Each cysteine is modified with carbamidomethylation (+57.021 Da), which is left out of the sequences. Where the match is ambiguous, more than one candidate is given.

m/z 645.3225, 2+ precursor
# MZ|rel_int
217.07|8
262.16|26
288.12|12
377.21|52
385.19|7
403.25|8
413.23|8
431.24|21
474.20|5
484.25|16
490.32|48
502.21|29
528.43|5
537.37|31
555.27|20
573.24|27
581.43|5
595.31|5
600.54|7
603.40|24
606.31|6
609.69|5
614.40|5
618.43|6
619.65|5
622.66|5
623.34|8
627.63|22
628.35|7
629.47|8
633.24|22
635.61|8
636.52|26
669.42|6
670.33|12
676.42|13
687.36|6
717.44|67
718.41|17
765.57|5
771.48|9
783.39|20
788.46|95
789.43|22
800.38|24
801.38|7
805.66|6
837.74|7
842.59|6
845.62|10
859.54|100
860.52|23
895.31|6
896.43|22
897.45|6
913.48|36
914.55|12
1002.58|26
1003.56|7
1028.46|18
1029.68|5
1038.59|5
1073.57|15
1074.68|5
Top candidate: TDAE[Methyl]AANLIDSR, probability 0.90
Modifications: methylation on E4 | Molecular formula: C52H88N16O22 | Calculated mass: 1288.6259 Da | Mass error: +3.5 ppm | Explained intensity: 81% | Organism: Mycobacterium tuberculosis | Neutral mass: 1288.630 Da
Annotation: y8+ at 859.54, y7+ at 788.46, y6+ at 717.44, y3+ at 377.21, y4+ at 490.32, b9+ at 913.48, y10++ at 537.37, b5+ at 502.21, b6+ at 573.24, y2+ at 262.16, p-H2O++ at 636.52, y9+ at 1002.58, b8+ at 800.38, y5+ at 603.40, y8+ isotope at 860.52, b9-NH3+ at 896.43, y7+ isotope at 789.43, b4+ at 431.24, b8-NH3+ at 783.39, b6-H2O+ at 555.27, b10+ at 1028.46, y6+ isotope at 718.41, b5-H2O+ at 484.25, y10+ at 1073.57, b3+ at 288.12, b7-NH3+ at 670.33, b9+ isotope at 914.55, b2+ at 217.07, a4+ at 403.25, b4-H2O+ at 413.23, b8+ isotope at 801.38, y9+ isotope at 1003.56, b7-H2O+ at 669.42, b9-NH3+ isotope at 897.45, b7+ at 687.36, a5+ at 474.20, y10+ isotope at 1074.68

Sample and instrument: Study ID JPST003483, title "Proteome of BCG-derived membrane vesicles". organism=Mycobacterium tuberculosis variant bovis BCG. The proteomes of membrane vesicles (extracellular vesicles) from Mycobacterium bovis BCG were compared between two culture conditions: static culture in Sauton's medium, used for vaccine production, and planktonic culture in Mueller-Hinton II broth. Two samples came from each condition. Recorded for this sample: strain: BCG; material: membrane vesicles; extract: SDS-PAGE in-gel tryptic digest. Cleaved with trypsin. The instrument in this experiment was LTQ Orbitrap Velos Pro. Expect fragment mass errors of up to 0.5 m/z.